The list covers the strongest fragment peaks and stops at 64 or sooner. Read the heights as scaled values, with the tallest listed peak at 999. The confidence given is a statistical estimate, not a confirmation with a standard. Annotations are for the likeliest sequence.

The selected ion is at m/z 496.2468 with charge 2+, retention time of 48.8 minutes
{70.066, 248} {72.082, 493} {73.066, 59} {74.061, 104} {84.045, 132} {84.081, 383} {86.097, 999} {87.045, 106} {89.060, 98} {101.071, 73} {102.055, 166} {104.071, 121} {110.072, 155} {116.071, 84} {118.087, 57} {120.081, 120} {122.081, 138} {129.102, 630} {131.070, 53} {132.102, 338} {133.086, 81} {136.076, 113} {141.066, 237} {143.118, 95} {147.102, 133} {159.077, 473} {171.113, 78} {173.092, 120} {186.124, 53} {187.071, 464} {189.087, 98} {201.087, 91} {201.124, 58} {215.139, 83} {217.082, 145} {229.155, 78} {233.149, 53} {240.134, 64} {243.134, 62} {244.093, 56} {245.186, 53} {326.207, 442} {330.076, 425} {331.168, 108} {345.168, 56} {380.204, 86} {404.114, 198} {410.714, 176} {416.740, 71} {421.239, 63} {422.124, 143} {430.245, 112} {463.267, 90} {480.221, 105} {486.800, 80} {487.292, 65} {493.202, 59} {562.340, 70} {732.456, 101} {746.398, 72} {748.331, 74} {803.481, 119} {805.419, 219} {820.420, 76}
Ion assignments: 132.102: y1, 229.155: y2, 326.207: y3, 463.267: y4, 562.340: y5, 805.419: y7, 187.071: b2, 159.077: a2, 480.221: internal-DQVH, 70.066: imm(P), 72.082: imm(V), 84.045: imm(E-H2O), 86.097: imm(L/I), 101.071: imm(Q), 102.055: imm(E), 110.072: imm(H)
First choice: GEDQVHPPL - firm
Molecular formula: C43H66N12O15; Intensity explained: 44%; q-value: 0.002; Protein: Aryl hydrocarbon receptor repressor (AHRR, A9YTQ3); Residues: 476-484; Measured neutral mass: 990.479 Da; Order taken from the database: G1-E2, D3-Q4

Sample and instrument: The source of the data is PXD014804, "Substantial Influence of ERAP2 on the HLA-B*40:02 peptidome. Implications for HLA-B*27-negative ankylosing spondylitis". The sample is from Homo sapiens. The study asks how the aminopeptidase ERAP2 shapes the peptide repertoire presented by HLA-B*40:02, an MHC class I allele linked to ankylosing spondylitis. HLA-B*40:02-bound peptides from wild-type and CRISPR ERAP2-knockout C1R-B*40:02 transfectant cells were compared by label-free quantitative LC-MS/MS, with three independent preparations per cell line. Recorded for this sample: strain: HMy2.C1R transfected with HLA-B*40:02; material: B lymphoblastoid cells; extract: HLA class I-bound peptides (W6/32 immunoaffinity, acid elution). Enzyme: none (no digestion step). Instrument and fragmentation method: Q Exactive, HCD.